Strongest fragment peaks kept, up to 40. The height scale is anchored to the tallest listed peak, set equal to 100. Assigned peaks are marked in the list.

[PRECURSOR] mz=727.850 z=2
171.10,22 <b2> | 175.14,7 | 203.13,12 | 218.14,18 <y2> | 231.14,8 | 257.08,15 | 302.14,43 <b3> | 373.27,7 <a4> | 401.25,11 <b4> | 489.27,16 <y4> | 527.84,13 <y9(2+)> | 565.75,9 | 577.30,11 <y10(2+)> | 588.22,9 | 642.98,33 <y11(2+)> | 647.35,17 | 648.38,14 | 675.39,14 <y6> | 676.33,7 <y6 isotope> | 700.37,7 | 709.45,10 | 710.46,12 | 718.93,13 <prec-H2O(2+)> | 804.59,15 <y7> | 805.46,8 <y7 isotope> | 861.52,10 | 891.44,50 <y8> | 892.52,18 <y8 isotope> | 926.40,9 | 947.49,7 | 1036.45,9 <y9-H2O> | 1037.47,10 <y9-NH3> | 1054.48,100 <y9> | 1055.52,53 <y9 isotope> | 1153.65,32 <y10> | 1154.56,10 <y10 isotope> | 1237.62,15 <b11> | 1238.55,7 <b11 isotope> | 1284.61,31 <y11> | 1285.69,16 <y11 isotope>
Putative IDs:
#1 AVMVYSEADRDAK, probability 99%
PTMs: none | Formula: C61H99N17O22S | Calculated monoisotopic mass: 1453.6871 Da | Matched intensity: 80% | Bond coverage: 8 of 12 | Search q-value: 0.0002 | Precursor neutral mass: 1453.685 Da | Order not fixed by the main ion series: A1-V2, A8-D9, R10-D11, A12-K13

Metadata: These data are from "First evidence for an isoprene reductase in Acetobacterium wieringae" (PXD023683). Recorded for this sample: organism: enrichment culture (Acetobacterium wieringae and Comamonas sp.); material: cells; medium: H2/bicarbonate minimal medium; treatment: no isoprene; time: 10 days. Digestion of the proteins employed trypsin. These are HCD spectra acquired on Orbitrap Fusion Lumos. Fragment masses are of low resolution, good to about 0.5 m/z.